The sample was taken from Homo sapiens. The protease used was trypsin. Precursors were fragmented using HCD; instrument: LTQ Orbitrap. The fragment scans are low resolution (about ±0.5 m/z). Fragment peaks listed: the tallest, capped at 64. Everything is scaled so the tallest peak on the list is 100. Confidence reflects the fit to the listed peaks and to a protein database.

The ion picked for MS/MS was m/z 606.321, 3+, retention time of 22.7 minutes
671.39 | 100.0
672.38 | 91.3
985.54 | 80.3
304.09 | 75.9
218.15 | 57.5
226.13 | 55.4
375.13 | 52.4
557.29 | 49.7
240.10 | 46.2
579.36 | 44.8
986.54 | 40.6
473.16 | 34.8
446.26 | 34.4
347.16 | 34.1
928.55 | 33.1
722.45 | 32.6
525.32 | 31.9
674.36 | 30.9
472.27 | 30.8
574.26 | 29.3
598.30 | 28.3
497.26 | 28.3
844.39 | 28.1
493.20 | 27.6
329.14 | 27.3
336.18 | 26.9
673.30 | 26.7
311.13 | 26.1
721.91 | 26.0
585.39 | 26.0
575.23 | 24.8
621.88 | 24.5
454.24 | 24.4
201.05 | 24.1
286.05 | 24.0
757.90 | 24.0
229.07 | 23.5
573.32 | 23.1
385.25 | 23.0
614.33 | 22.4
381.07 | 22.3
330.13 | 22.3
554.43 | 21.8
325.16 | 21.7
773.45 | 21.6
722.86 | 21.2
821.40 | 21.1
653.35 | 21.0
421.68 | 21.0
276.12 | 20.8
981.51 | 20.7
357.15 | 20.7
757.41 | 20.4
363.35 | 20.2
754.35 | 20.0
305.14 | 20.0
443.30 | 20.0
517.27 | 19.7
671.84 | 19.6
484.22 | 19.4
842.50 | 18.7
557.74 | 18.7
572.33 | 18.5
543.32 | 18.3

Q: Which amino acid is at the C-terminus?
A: Lysine (K)

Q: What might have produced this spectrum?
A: [Formyl]-M[Oxidation]QASIEKGGSLPKVEAK (confidence 90%)

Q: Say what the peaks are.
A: y2 218.15; a2 276.12; b2-H2O 286.05; b2 304.09; y3-H2O or y10³⁺ 329.14; y6²⁺ 336.18; y3 347.16; b3-H2O 357.15; b3 375.13; y4 446.26; y10²⁺ 493.20; b10²⁺ 517.27; y11²⁺ 557.29; y5 or b11²⁺ 574.26; y12²⁺ 621.88; y6-H2O 653.35; y6 671.39; y14²⁺ 721.91; y15²⁺ 757.90; y16²⁺ 821.40; y9 928.55; y10 985.54; y10 M+1 986.54

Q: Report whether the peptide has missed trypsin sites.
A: Cleavage did not occur after K7 and K13; the total is 2.